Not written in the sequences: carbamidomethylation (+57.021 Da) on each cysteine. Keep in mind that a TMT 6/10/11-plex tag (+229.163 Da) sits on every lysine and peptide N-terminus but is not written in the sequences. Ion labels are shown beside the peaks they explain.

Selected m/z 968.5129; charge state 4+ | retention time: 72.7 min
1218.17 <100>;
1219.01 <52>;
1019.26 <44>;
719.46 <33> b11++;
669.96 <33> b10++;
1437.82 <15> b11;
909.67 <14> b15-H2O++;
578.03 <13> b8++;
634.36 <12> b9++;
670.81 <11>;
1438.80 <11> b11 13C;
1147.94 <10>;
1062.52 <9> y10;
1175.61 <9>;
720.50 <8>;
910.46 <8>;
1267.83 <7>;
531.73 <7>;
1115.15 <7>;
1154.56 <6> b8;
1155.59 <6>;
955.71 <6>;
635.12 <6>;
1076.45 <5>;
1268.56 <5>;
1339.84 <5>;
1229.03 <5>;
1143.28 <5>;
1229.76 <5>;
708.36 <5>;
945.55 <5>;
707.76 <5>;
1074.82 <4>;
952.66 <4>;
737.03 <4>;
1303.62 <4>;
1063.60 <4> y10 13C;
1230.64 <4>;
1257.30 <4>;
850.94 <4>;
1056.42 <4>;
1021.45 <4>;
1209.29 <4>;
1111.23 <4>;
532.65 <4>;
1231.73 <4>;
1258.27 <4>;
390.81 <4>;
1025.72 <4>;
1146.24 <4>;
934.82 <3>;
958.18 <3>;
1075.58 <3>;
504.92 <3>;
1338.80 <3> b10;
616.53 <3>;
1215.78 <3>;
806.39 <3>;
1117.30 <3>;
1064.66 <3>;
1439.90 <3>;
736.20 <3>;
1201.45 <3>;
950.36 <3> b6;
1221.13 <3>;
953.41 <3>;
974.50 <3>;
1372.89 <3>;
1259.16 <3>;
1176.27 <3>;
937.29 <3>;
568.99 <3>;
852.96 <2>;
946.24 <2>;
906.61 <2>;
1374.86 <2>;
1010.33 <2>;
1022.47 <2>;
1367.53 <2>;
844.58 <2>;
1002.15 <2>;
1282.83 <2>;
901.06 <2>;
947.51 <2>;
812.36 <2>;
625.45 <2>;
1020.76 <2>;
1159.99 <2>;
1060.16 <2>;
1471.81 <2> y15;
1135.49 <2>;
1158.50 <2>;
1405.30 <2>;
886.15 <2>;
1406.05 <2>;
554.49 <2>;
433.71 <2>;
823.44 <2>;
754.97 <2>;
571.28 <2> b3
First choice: NLNYDTFGLAVPSTLPAGPEIGPSPAPPYGLFVGGR - 0.90
Monoisotopic mass: 3870.0195 Da; Mass error: +0.8 ppm; Bonds covered: 8 of 35; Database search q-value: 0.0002; Species: Homo sapiens; Order taken from the database: N1-N3, Y4-T6, F7-G8, P12-I21, G22-A26, P27-R36

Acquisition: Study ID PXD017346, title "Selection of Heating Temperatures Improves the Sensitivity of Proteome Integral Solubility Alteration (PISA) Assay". The sample under study is from Homo sapiens. The study evaluates how the choice of heating temperatures affects the sensitivity of the proteome integral solubility alteration (PISA) thermal shift assay. Human cell line lysate was treated with a ligand (here 10 mM NAD) or control, heated at selected temperatures (52 and 54 °C), and the soluble fractions were compared by TMT-based quantitative proteomics. The sample: material: cell line lysate. Proteolysis: trypsin. Setup: Orbitrap Fusion, CID. Low-resolution MS/MS; allow 0.5 m/z on fragment masses.